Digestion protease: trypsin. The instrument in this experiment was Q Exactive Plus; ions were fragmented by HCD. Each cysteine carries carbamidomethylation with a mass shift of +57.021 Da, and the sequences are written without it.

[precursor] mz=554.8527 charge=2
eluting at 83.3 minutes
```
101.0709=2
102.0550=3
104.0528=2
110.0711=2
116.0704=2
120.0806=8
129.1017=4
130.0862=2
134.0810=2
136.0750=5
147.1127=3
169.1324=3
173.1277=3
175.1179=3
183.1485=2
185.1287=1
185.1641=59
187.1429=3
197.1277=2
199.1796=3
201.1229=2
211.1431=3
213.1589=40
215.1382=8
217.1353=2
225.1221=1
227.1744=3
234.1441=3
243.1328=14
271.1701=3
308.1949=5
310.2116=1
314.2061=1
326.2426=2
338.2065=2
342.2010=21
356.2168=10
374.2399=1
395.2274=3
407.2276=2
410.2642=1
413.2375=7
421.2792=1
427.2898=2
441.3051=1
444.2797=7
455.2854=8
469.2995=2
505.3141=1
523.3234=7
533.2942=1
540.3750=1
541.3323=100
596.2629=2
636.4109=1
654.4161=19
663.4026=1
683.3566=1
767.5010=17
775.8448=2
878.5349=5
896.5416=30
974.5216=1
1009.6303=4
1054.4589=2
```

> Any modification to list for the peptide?
No, there is none to report.

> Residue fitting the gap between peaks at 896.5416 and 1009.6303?
The difference is 113.0887, which corresponds to leucine or isoleucine (L/I), residue mass 113.0841.

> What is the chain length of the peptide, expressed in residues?
Number of residues: 10.

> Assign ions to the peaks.
- 102.0550: E immonium
- 129.1017: y1-H2O
- 130.0862: y1-NH3
- 147.1127: y1
- 173.1277: LS-CO internal
- 183.1485: LP-CO internal
- 185.1641: a2
- 199.1796: LL-CO internal
- 201.1229: LS internal
- 211.1431: LP internal
- 213.1589: b2
- 215.1382: LE-CO internal
- 225.1221: LE-H2O internal
- 227.1744: LL internal
- 234.1441: y2
- 243.1328: LE internal
- 271.1701: y5²⁺
- 308.1949: LPP internal
- 314.2061: a3
- 338.2065: LEL-H2O internal
- 342.2010: b3
- 356.2168: LEL internal
- 395.2274: PPLS internal
- 421.2792: LLPP internal
- 427.2898: a4
- 444.2797: y4
- 455.2854: b4
- 469.2995: LELL internal
- 505.3141: y9²⁺
- 523.3234: y5-H2O
- 541.3323: y5
- 636.4109: y6-H2O
- 654.4161: y6
- 767.5010: y7
- 878.5349: y8-H2O
- 896.5416: y8
- 1009.6303: y9

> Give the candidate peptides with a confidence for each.
1) VLELLPPLSK (99%)

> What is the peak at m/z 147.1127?
At m/z 147.1127 the ion is y1, which denotes the last residue (K), charge 1+.

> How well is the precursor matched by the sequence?
We calculate m/z 554.8524, so the error is +0.5 ppm.

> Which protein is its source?
RNA polymerase II-associated protein 1 C-terminal domain-containing protein (AXG93_2515s1080, A0A176W568), residues 1555 to 1564; number of other genes with the same peptide: 1.

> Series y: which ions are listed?
y1, y2, y4, y5, y6, y7, y8 and y9.